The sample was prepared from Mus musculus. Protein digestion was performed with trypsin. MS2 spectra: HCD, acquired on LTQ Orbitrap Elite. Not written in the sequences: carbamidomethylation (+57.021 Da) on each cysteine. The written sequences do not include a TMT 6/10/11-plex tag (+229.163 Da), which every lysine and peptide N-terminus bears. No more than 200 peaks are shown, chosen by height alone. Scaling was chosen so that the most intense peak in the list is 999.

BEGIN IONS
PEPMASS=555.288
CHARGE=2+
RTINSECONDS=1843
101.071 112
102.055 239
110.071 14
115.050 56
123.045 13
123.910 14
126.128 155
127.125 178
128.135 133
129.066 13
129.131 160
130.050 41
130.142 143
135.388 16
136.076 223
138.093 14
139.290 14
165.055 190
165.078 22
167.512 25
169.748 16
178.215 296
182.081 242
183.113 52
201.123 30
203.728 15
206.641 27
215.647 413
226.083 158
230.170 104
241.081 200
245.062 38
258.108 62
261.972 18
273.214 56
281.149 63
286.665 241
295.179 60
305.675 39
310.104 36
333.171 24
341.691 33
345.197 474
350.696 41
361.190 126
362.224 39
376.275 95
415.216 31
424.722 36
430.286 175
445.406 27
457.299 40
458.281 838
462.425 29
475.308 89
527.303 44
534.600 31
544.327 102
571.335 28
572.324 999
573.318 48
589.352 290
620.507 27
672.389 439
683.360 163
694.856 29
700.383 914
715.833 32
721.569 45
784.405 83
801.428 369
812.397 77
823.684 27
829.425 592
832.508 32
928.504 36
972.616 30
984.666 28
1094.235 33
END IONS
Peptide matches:
1. DINQEVY | 0.99
Intensity explained: 66%
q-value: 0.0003
Source protein: Aconitate hydratase, mitochondrial (Aco2, Q99KI0)
Protein's organism: Mus musculus
Observed mass: 1108.561 Da
Cleavage: one end was not made by the enzyme
Assignments: 182.081 = y1; 281.149 = y2; 345.197 = b1; 458.281 = b2; 572.324 = b3; 700.383 = b4; 829.425 = b5; 683.360 = b4-17; 812.397 = b5-17; 430.286 = a2; 544.327 = a3; 672.389 = a4; 801.428 = a5; 258.108 = QE internal; 101.071 = imm Q; 102.055 = imm E; 136.076 = imm Y; 230.170 = tag ion; 126.128 = reporter ion; 127.125 = reporter ion; 128.135 = reporter ion; 129.131 = reporter ion; 130.142 = reporter ion